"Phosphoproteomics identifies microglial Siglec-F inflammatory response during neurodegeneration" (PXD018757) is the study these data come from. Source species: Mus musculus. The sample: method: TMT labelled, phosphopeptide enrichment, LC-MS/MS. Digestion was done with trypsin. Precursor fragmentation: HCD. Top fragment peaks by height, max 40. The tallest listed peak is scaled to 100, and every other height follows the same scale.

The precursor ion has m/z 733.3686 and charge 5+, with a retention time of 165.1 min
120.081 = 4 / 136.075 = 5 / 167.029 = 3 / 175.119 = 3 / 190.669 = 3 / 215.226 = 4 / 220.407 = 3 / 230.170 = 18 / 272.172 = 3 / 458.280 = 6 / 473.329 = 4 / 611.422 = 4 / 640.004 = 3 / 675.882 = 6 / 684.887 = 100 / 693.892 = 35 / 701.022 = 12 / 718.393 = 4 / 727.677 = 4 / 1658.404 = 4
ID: not identified
Precursor neutral mass: 3661.807 Da